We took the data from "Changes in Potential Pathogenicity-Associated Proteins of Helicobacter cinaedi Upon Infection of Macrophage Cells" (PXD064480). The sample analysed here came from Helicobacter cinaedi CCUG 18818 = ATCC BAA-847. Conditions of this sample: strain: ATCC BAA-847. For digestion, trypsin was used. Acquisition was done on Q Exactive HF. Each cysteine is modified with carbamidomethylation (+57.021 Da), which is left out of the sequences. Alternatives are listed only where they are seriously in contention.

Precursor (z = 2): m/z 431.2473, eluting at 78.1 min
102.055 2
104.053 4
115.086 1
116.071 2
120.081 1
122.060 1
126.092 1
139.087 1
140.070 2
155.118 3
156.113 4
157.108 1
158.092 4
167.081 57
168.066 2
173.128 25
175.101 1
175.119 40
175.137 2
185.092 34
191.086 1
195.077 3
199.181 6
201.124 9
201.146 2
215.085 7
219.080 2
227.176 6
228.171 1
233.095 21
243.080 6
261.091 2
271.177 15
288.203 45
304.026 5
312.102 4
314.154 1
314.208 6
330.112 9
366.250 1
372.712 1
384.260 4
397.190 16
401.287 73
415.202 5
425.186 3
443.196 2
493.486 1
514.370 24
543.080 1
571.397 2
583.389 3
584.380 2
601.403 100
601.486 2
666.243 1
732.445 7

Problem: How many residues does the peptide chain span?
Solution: 7 amino acid residues.

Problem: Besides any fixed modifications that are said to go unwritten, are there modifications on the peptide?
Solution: None to report.

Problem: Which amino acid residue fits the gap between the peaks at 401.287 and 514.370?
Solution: gap=113.083; residue=leucine or isoleucine (L/I); residue mass=113.084

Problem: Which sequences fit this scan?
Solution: EMSLILR [0.99]

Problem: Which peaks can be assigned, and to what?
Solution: {"y1": 175.119, "y2": 288.203, "y3": 401.287, "y4": 514.370, "y5": 601.403, "y6": 732.445, "b2": 261.091, "y1-18": 157.108, "y1-17": 158.092, "y2-17": 271.177, "y3-17": 384.260, "y5-18": 583.389, "y5-17": 584.380, "b2-18": 243.080, "b3-18": 330.112, "b4-18": 443.196, "a1": 102.055, "a2": 233.095, "int. SL-28": 173.128, "int. MS-28": 191.086, "int. LI-28": 199.181, "int. SL": 201.124, "int. MS": 219.080, "int. LI": 227.176, "int. SLI": 314.208, "immonium M": 104.053}

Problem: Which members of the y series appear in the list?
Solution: y1, y2, y3, y4, y5 and y6.

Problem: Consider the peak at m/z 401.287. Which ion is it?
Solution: m/z 401.287 is y3: the last 3 residues (ILR), charge 1+.

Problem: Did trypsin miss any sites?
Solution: No site was missed.